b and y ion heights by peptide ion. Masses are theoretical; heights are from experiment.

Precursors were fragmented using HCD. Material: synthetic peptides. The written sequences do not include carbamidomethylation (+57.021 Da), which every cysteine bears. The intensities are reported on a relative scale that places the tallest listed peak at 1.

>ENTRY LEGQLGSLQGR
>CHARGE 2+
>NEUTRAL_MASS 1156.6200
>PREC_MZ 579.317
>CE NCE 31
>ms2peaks
175.119(0.09) y1
232.140(0.10) y2
243.134(0.48) b2
300.155(0.09) b3
360.199(0.09) y3
428.214(0.23) b4
473.283(0.08) y4
522.775(0.03) y10++
541.298(0.08) b5
560.315(0.17) y5
598.320(0.02) b6
617.337(1.00) y6
730.421(0.53) y7
858.479(0.07) y8
915.501(0.55) y9
1044.543(0.09) y10
END

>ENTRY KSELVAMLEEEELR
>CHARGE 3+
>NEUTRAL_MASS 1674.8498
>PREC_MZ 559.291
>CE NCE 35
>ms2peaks
175.119(0.31) y1
216.134(0.02) b2
288.203(0.36) y2
314.687(0.02) b6++
345.177(0.03) b3
380.207(0.02) b7++
417.246(0.25) y3
436.749(0.01) b8++
458.261(0.11) b4
546.288(0.47) y4
557.329(0.24) b5
628.366(0.68) b6
675.331(0.79) y5
759.407(0.71) b7
804.373(1.00) y6
872.491(0.16) b8
917.457(0.34) y7
1001.534(0.05) b9
1048.498(0.07) y8
1119.535(0.02) y9
END

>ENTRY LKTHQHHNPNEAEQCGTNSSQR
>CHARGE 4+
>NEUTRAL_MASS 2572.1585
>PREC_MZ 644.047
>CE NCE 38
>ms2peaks
175.119(0.23) y1
390.210(0.31) y3
469.901(0.22) b12+++
477.242(0.61) y4
498.760(0.30) b8++
591.284(0.84) y5
604.308(0.32) b10++
668.829(0.87) b11++
692.332(0.38) y6
704.347(0.94) b12++
749.354(1.00) y7
768.869(0.58) b13++
832.898(0.32) b14++
882.469(0.31) b7
909.384(0.52) y8
996.512(0.42) b8
END

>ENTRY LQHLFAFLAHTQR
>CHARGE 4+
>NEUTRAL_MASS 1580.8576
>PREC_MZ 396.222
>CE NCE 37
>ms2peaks
175.119(0.41) y1
190.108(0.02) b3++
242.150(0.03) b2
271.146(0.42) y4++
303.178(0.19) y2
306.664(0.16) y5++
363.206(0.12) y6++
379.209(0.58) b3
404.225(0.77) y3
436.741(0.06) y7++
447.579(0.01) y11+++
472.259(0.05) y8++
492.293(0.07) b4
541.284(0.71) y4
612.321(1.00) y5
639.361(0.02) b5
710.398(0.03) b6
725.405(0.39) y6
857.467(0.01) b7
872.474(0.18) y7
943.511(0.15) y8
1090.579(0.04) y9
END

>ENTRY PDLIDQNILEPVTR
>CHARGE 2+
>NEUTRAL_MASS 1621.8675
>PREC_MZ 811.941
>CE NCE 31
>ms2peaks
175.119(0.18) y1
213.087(0.62) b2
276.167(0.07) y2
326.171(1.00) b3
439.255(0.14) b4
472.288(0.78) y4
554.282(0.22) b5
601.330(0.27) y5
649.359(0.02) y11++
682.341(0.06) b6
714.414(0.48) y6
796.384(0.10) b7
827.499(0.19) y7
909.468(0.09) b8
941.541(0.29) y8
1022.552(0.02) b9
1069.600(0.28) y9
1151.594(0.04) b10
1184.627(0.60) y10
1297.711(0.20) y11
1410.795(0.06) y12
1525.822(0.05) y13
END

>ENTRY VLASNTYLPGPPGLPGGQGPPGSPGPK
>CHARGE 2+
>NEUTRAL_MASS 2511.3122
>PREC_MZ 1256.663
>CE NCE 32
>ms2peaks
213.160(0.04) b2
244.166(0.04) y2
398.240(0.21) y4
485.272(0.05) y5
566.791(0.02) y13++
586.320(0.05) b6
639.346(0.04) y7
700.370(0.03) y16++
736.399(0.21) y8
748.896(0.26) y17++
749.383(0.19) b7
777.407(0.04) y18++
793.420(0.21) y9
825.934(0.26) y19++
862.467(0.06) b8
882.476(0.07) y20++
921.479(0.02) y10
978.500(0.04) y11
1016.541(0.02) b10
1035.522(0.05) y12
1132.575(0.69) y13
1245.659(0.04) y14
1302.680(0.06) y15
1380.752(0.02) b14
1399.733(0.10) y16
1496.786(0.24) y17
1553.807(0.10) y18
1650.860(1.00) y19
1763.944(0.03) y20
END

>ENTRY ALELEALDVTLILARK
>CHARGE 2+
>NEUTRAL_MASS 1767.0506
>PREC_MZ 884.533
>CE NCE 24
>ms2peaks
147.113(0.03) y1
185.128(0.25) b2
303.214(0.15) y2
314.171(0.62) b3
374.251(0.24) y3
427.255(0.30) b4
487.335(0.61) y4
556.298(0.43) b5
600.419(0.30) y5
606.887(0.09) y11++
627.335(0.74) b6
671.409(0.16) y12++
713.503(0.20) y6
727.951(0.45) y13++
740.419(0.44) b7
792.472(0.58) y14++
811.480(0.10) b15++
814.551(0.70) y7
849.014(0.07) y15++
855.446(0.45) b8
913.619(0.66) y8
954.514(0.25) b9
1028.646(1.00) y9
1055.562(0.11) b10
1141.730(0.69) y10
1168.646(0.03) b11
1212.767(0.67) y11
1281.730(0.11) b12
1341.810(0.39) y12
1454.894(0.11) y13
END

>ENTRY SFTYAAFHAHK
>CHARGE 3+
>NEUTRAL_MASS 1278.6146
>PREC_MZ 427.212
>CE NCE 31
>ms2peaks
147.113(0.15) y1
235.108(0.53) b2
246.638(0.04) y4++
284.172(0.22) y2
320.172(0.08) y5++
336.155(0.28) b3
355.209(0.21) y3
355.690(0.11) y6++
391.209(0.36) y7++
472.741(0.29) y8++
492.268(0.24) y4
523.264(0.31) y9++
567.262(0.01) b10++
596.799(0.01) y10++
639.336(0.32) y5
710.373(0.51) y6
781.410(1.00) y7
944.474(0.10) y8
END